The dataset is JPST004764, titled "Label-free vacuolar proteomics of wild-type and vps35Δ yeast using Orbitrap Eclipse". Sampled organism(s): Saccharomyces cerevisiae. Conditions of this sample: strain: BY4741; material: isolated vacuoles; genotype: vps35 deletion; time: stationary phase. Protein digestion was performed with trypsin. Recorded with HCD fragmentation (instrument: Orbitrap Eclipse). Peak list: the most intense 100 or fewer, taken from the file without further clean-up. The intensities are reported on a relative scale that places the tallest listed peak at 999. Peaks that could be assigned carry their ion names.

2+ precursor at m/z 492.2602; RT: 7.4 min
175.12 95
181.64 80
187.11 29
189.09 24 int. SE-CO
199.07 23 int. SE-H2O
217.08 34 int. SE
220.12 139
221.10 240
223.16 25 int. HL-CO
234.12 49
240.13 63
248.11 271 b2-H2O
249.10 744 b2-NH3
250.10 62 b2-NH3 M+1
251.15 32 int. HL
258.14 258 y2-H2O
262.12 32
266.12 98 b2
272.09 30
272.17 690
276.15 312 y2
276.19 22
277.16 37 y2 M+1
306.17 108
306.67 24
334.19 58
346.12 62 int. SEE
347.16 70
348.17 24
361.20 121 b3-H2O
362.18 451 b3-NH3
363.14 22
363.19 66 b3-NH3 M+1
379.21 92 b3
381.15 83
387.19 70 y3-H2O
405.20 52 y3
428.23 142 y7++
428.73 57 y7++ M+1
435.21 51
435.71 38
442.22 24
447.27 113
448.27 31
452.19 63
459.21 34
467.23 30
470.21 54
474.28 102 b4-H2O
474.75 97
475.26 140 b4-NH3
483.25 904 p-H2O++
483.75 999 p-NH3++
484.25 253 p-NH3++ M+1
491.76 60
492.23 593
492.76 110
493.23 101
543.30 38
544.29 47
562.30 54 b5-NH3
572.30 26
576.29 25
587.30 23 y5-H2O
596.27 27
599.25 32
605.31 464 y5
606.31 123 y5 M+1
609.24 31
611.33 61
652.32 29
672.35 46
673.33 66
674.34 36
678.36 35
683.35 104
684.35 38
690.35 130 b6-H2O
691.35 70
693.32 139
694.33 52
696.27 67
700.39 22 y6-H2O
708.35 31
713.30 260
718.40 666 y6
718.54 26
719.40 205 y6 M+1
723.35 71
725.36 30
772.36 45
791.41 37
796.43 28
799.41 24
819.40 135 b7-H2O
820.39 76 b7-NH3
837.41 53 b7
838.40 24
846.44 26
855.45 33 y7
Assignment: QHLISEEK, high, 99%
Mods: none | Intensity explained: 61% | Bonds covered: 6 of 7 | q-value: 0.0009 | From protein: Ubiquitin-like protein MDY2 (MDY2, Q12285) | Taxon: Saccharomyces cerevisiae | Observed mass: 982.506 Da
Probable second peptide in the scan: NFAHQDPR, 2+, precursor 492.73. Ions: y1 = 175.12; b2 = 262.12; y2 = 272.17; b4 = 470.21; y5 = 652.32; b6 = 713.30; y6 = 723.35